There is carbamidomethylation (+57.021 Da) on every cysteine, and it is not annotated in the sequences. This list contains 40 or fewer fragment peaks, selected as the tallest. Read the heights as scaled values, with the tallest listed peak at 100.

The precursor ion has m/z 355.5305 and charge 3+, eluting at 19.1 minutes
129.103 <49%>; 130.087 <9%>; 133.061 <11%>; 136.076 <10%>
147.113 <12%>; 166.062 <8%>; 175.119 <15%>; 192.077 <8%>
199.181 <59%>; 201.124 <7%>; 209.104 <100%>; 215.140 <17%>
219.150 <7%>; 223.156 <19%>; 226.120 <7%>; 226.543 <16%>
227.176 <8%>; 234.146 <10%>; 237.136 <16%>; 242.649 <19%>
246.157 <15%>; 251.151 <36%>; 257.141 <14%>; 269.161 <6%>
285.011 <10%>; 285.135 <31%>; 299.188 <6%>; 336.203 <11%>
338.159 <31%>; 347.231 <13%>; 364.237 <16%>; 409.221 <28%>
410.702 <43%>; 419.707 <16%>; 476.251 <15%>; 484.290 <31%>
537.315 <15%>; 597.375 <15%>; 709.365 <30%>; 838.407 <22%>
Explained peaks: 175.119 -> y1 +R; 246.157 -> y2 +A; 409.221 -> y3 +Y; 537.315 -> y4 +K; 269.161 -> y4^2; 709.365 -> y6 +GD; 838.407 -> y7 +E; 419.707 -> y7^2; 476.251 -> y8^2 +I; 227.176 -> b2 +II; 410.702 -> y7-H2O^2; 199.181 -> a2; 136.076 -> immonium Y
Ranked matches:
  IIEGDKYAR, very high
PTMs: none
Elemental formula: C47H77N13O15
Theoretical neutral mass: 1063.5662 Da
Cleavages seen: 7 of 8
Observed mass: 1063.570 Da
Order not shown by the fragments: G4-D5

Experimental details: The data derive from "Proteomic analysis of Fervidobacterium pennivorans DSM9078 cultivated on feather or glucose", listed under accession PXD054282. Sample: Fervidobacterium pennivorans DSM 9078. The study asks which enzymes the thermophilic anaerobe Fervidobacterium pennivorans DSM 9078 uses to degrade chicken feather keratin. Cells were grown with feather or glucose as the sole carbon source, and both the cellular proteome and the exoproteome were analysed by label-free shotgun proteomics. Sample details: strain: DSM 9078; genome: CP003260. The proteins were cleaved with trypsin. MS instrument: Orbitrap Exploris 480.